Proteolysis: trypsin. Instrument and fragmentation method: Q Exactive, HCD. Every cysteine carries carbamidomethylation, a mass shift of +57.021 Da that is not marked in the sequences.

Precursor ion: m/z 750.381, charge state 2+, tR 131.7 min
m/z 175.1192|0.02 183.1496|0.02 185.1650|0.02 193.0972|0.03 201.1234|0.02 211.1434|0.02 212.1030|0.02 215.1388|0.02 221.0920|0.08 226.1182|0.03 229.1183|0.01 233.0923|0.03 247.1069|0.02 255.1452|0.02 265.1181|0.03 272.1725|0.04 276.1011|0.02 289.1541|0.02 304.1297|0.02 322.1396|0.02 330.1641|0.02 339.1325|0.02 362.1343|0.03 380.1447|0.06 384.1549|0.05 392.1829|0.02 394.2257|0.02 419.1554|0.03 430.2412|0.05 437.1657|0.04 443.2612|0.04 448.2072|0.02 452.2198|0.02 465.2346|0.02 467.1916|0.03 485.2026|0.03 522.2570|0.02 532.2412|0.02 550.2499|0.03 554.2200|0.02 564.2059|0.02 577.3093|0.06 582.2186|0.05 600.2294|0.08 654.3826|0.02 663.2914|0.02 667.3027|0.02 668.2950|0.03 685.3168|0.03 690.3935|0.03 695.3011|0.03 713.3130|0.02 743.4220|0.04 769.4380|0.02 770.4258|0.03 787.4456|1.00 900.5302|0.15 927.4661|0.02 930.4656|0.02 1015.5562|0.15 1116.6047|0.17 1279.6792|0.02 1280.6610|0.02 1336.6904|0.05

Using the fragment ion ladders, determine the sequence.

Precursor m/z 750.381, charge 2+, neutral mass 1498.747 Da.

y series from the C-terminal end, starting value H2O + H+ (19.018):
y1 175.1192: +156.1014 = R
y2 272.1725: +97.0533 = P
y4 430.2412: +158.0687 = a mass that would fit A + S, or G + T
y5 577.3093: +147.0681 = F
y6 690.3935: +113.0842 = L/I
y7 787.4456: +97.0521 = P
y8 900.5302: +113.0846 = L/I
y9 1015.5562: +115.0260 = D
y10 1116.6047: +101.0485 = T
y11 1279.6792: +163.0745 = Y
y12 1336.6904: +57.0112 = G
What remains between the final y ion and the whole peptide (MH+)? 163.06 = Y

Reading the b ions from the N-terminus, with a proton (1.007) as the start:
b2 221.0920: +220.0847 = a mass that would fit G + Y
b3 384.1549: +163.0629 = Y
b4 485.2026: +101.0477 = T
b5 600.2294: +115.0268 = D
b6 713.3130: +113.0836 = L/I

Reading, N- to C-terminus: YGYTDLPLF[158.0687]PR (unresolved stretches are given as masses). Each L may be isoleucine.

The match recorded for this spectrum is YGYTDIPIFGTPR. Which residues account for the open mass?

- GT: calculated 158.069, observed 158.0687
Peptide mass: 1498.746 Da (calculated).

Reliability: almost certain, 99%
Matched peaks: [(787.4456, "y_7"), (1116.6047, "y_10"), (1015.5562, "y_9"), (900.5302, "y_8"), (221.0920, "b_2"), (600.2294, "b_5"), (577.3093, "y_5"), (380.1447, "int(YTD)"), (384.1549, "b_3"), (582.2186, "b_5-18"), (1336.6904, "y_12"), (430.2412, "y_4"), (437.1657, "int(GYTD)"), (272.1725, "y_2"), (685.3168, "a_6"), (690.3935, "y_6"), (193.0972, "a_2"), (265.1181, "int(YT)"), (485.2026, "b_4"), (467.1916, "b_4-18"), (695.3011, "b_6-18"), (362.1343, "int(YTD-18)"), (770.4258, "y_7-17"), (769.4380, "y_7-18"), (322.1396, "int(GYT)"), (201.1234, "int(DI-28)"), (713.3130, "b_6"), (255.1452, "y_2-17"), (304.1297, "int(GYT-18)"), (175.1192, "y_1"), (394.2257, "y_7(2+)"), (247.1069, "int(YT-18)"), (211.1434, "int(IP)"), (330.1641, "int(TDI)"), (183.1496, "int(IP-28)"), (1279.6792, "y_11"), (229.1183, "int(DI)")]